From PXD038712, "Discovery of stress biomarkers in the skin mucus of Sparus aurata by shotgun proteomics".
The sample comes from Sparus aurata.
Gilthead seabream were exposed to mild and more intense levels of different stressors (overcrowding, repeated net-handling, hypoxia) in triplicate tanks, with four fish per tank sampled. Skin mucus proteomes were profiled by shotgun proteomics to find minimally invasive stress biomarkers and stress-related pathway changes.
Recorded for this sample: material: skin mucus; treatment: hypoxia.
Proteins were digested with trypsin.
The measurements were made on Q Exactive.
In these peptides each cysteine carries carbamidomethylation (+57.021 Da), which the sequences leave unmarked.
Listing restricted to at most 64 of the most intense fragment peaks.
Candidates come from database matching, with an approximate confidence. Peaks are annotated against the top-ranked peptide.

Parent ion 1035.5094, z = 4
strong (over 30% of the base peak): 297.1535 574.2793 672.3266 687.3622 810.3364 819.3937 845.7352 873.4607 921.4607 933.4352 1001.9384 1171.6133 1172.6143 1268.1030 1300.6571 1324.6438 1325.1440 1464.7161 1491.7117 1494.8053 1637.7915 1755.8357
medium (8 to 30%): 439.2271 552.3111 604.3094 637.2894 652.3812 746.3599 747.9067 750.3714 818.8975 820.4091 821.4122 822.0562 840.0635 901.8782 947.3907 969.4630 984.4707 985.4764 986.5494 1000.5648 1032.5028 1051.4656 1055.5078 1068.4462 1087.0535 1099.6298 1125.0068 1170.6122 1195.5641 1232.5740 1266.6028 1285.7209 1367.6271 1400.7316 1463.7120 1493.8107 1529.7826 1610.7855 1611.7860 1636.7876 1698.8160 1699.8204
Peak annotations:
* 672.3266 = y6+
* 819.3937 = y7+
* 933.4352 = y8+
* 1032.5028 = y9+
* 1195.5641 = y10+
* 1266.6028 = y11+
* 1491.7117 = y13+
* 746.3599 = y13++
* 1698.8160 = y30++
* 1232.5740 = b21++
* 822.0562 = b21+++
* 1268.1030 = b22++
* 845.7352 = b22+++
* 1324.6438 = b23++
* 1463.7120 = b26-H2O++
* 297.1535 = PQA internal
* 1325.1440 = b23++ M+1
Peptide candidates: {"EIEEEIQSHHPLIDSLHEQAQALPQAYVNFPEVDGR": 0.90}
Modified residues: none
Elemental formula: C182H276N50O61
Calculated monoisotopic mass: 4138.0032 Da
Mass error: +1.3 ppm
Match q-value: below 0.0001
Source protein: Spectrin beta chain (SPTBN2, A0A671YL46)
Species: Sparus aurata
Order taken from the database: E1-I6, Q7-Q21, P24-Q25, P31-R36